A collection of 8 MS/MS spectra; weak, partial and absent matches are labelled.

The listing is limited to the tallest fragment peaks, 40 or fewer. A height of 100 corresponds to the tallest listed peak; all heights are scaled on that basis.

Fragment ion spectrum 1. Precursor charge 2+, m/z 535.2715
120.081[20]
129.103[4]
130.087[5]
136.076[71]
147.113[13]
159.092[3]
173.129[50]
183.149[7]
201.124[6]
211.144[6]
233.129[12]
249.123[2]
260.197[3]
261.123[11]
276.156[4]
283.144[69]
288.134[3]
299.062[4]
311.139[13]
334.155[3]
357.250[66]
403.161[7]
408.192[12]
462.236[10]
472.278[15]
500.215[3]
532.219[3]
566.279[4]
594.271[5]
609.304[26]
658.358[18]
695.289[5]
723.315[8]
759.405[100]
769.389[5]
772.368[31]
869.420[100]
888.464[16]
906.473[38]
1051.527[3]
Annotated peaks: 759.405 y(6) | 136.076 imm Y | 283.144 a(2) | 357.250 y(3) | 906.473 y(7) | 120.081 imm F | 658.358 y(5) | 888.464 y(7)-H2O | 472.278 y(4) | 311.139 b(2) | 147.113 y(1) | 403.161 TWD internal | 183.149 PI-CO internal | 211.144 PI internal | 695.289 b(5)-H2O | 130.087 y(1)-NH3 | 129.103 y(1)-H2O | 500.215 TWDP internal | 159.092 imm W | 260.197 y(2) | 288.134 TW internal | 249.123 FT internal
First choice: YFTWDPIK
Match probability: 99%
Alternatives: nothing close
Theoretical neutral mass: 1068.5280 Da
Cleavages seen: 7 of 7

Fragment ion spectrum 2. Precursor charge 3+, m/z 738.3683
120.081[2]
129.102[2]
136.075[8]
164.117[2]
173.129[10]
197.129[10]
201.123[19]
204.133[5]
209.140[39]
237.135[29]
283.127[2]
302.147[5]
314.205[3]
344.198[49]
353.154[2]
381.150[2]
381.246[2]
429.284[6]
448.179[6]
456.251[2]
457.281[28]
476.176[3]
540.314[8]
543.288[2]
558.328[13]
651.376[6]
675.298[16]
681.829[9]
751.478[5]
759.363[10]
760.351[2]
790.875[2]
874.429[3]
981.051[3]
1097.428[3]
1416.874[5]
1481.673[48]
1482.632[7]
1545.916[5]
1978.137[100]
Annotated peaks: 1481.673 y(13) | 201.123 b(2) | 173.129 a(2) | 314.205 b(3) | 874.429 y(8) | 456.251 y(4) | 120.081 imm F | 543.288 y(5) | 790.875 y(14)^2+
First choice: SLLFTAVPEEDHSMISPPSR
Match probability: 90%
Alternatives: nothing close
Theoretical neutral mass: 2212.0834 Da
Cleavages seen: 7 of 19
Protein: Uncharacterized protein LOC113491934 (LOC113491934, A0A7E5V9J2)

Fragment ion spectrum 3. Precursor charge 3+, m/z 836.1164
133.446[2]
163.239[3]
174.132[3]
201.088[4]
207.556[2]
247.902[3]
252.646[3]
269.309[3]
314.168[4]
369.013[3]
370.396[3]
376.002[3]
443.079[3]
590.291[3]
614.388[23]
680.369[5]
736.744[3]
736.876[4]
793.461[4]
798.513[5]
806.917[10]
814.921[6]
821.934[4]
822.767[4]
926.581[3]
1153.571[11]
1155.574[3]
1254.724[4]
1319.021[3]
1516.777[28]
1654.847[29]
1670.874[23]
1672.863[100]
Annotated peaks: 614.388 y(6) | 1153.571 b(11) | 680.369 b(7) | 798.513 y(8) | 793.461 b(8) | 1254.724 y(13) | 926.581 y(9)
First choice: ALSTHGIIC(+57.02)EAVGGDVQAIPVSALK
Match probability: 90%
Alternatives: nothing close
Theoretical neutral mass: 2505.3261 Da
Cleavages seen: 7 of 24
Protein: Translation initiation factor IF-2, mitochondrial (LOC113492461, A0A7E5VBP5)

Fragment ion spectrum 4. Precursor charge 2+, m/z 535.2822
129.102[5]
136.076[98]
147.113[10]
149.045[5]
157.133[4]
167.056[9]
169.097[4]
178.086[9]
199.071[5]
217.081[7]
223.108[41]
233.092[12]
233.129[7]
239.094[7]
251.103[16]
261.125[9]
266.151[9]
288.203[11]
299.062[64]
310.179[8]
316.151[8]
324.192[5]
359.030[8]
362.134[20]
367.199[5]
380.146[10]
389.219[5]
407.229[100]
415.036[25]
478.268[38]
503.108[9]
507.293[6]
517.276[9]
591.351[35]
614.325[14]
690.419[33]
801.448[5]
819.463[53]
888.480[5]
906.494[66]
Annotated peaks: 407.229 y(3) | 136.076 imm Y | 906.494 y(8) | 819.463 y(7) | 223.108 a(2) | 478.268 y(4) | 591.351 y(5) | 690.419 y(6) | 362.134 b(3)-H2O | 251.103 b(2) | 233.092 b(2)-H2O | 147.113 y(1) | 380.146 b(3) | 261.125 PY internal | 310.179 y(2) | 316.151 SEV internal | 217.081 SE internal | 233.129 PY-CO internal | 801.448 y(7)-H2O | 199.071 SE-H2O internal | 888.480 y(8)-H2O | 129.102 y(1)-H2O | 389.219 y(3)-H2O | 169.097 AP internal
First choice: YSEVLAPYK
Match probability: 99%
Alternatives: nothing close
Theoretical neutral mass: 1068.5492 Da
Cleavages seen: 8 of 8

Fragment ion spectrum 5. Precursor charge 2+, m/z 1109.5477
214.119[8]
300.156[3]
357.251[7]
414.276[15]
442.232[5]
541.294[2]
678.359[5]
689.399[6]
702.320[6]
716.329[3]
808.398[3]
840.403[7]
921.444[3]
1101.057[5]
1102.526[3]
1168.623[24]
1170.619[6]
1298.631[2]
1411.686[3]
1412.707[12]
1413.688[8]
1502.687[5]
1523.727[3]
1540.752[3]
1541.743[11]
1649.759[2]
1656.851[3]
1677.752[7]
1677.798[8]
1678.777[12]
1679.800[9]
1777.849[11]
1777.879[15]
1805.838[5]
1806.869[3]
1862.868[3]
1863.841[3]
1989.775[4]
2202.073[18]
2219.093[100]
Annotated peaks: 1677.798 b(15) | 1805.838 b(16) | 1101.057 parent-NH3^2+ | 1411.686 b(13) | 1523.727 b(14)-NH3 | 1540.752 b(14) | 1298.631 b(12) | 541.294 y(4)
First choice: APSEEILQEMGLLEHQHTR
Match probability: 90%
Alternatives: nothing close
Theoretical neutral mass: 2217.0848 Da
Cleavages seen: 5 of 18
Protein: ATP-binding cassette sub-family G member 1-like (LOC113497127, A0A7E5VW15)

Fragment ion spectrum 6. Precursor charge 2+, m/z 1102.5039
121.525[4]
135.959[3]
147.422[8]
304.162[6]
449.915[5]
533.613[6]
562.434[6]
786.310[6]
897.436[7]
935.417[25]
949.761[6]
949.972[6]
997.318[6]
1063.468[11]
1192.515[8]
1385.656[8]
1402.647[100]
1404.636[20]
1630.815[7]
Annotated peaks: 1402.647 y(13) | 935.417 y(9) | 1063.468 y(10) | 1192.515 y(11)
First choice: TANQC(+57.02)NLPIEQGPC(+57.02)AGNFGR
Match probability: 60%
Alternatives: something else - 40%

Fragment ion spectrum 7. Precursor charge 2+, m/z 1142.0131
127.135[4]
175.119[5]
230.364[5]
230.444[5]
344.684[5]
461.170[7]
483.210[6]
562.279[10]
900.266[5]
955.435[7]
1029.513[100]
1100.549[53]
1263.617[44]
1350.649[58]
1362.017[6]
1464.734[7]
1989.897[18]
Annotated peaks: 1029.513 y(9) | 1350.649 y(12) | 1100.549 y(10) | 1263.617 y(11) | 562.279 y(4) | 461.170 b(4) | 175.119 y(1)
First choice: DVMDMNNLSYAPAALDMQQR
Match probability: 90%
Alternatives: nothing close
Theoretical neutral mass: 2282.0130 Da
Cleavages seen: 7 of 19
Protein: Uncharacterized protein LOC113494601 isoform X1 (LOC113494601, A0A7E5VKL8)

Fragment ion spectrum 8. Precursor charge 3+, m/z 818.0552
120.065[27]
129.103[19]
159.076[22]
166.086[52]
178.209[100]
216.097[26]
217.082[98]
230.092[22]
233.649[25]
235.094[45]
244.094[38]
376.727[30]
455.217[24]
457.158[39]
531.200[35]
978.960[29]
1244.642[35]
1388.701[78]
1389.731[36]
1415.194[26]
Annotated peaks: 217.082 y(2)-H2O | 235.094 y(2) | 457.158 PEDD internal | 531.200 b(5) | 120.065 y(1) | 159.076 b(2)
First choice: SADQEPEDDPLLVVHPNYVVDT
Match probability: 60%
Alternatives: something else - 40%

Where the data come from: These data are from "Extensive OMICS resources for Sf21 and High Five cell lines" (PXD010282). The study's record names Spodoptera frugiperda and Trichoplusia ni. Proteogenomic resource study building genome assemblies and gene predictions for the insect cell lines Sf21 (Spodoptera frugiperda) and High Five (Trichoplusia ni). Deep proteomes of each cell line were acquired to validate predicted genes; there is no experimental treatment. Digest: trypsin. Fragment m/z values are singly charged equivalents where a charge could be assigned, and as recorded otherwise.